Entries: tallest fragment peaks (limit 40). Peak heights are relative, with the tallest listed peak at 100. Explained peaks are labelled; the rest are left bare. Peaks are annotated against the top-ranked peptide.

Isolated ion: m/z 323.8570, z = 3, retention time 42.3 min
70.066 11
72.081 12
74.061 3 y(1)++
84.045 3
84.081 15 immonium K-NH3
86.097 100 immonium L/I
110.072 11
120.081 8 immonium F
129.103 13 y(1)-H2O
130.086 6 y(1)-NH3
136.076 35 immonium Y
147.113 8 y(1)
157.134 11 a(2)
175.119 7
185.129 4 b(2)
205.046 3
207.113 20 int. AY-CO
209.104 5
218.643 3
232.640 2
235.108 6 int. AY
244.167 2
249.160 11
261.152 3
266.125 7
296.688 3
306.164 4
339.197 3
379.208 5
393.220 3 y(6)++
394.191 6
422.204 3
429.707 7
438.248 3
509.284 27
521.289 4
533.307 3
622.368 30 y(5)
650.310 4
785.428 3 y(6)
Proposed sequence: IAYFTRAK - 0.85
Chemical formula: C46H72N12O11
Monoisotopic mass: 968.5444 Da
Precursor mass error: +5.0 ppm
Intensity explained: 63%
Cleavages seen: 3 of 7
Protein: Protein WWC2 (WWC2, Q6AWC2)
Protein positions: 1174-1181
Neutral mass: 968.549 Da
Order not fixed by the main ion series: I1-A2, F4-A7

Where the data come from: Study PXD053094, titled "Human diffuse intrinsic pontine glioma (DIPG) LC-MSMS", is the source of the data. Biological source: Homo sapiens. Experimental condition: material: anti-Flag immunoprecipitate from whole-cell lysate; extract: Flag affinity pull-down, SDS-PAGE gel bands. The proteins underwent trypsin digestion. The mass spectrometer used was Q Exactive HF, with HCD as the fragmentation method.